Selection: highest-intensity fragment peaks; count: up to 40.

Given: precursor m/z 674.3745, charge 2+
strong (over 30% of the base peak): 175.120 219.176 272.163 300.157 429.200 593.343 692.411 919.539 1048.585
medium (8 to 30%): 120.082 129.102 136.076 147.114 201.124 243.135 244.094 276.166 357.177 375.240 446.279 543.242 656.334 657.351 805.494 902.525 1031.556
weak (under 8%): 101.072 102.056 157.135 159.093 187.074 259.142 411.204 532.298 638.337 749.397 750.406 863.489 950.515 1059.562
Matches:
1. (fo)-SALENIVFAVTR	0.90
Elemental formula: C60H98N16O19; Theoretical neutral mass: 1346.7194 Da; Matched intensity: 80%; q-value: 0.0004; From protein: All trans-polyprenyl-diphosphate synthase PDSS2 (PDSS2, Q86YH6); Protein positions: 386-397; Species: Homo sapiens; Order not fixed by the main ion series: S1-A2
Matched peaks:
y(1): 175.120
y(2): 276.166
y(3): 375.240
y(4): 446.279
y(5): 593.343
y(6): 692.411
y(7): 805.494
y(8): 919.539
y(9): 1048.585
b(2): 187.074
b(3): 300.157
b(4): 429.200
b(5): 543.242
b(6): 656.334
y(2)-NH3: 259.142
y(8)-NH3: 902.525
y(9)-NH3: 1031.556
a(3): 272.163
internal VT: 201.124
internal LE: 243.135
internal EN: 244.094
internal LEN: 357.177
imm E: 102.056
imm F: 120.082

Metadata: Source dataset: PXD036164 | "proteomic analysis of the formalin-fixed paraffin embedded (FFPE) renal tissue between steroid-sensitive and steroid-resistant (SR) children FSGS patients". This one is from Homo sapiens. Sample conditions: material: kidney biopsy, formalin-fixed paraffin-embedded; clinical group: focal segmental glomerulosclerosis (children). The proteins underwent trypsin digestion. Instrument = Q Exactive HF; fragmentation = HCD.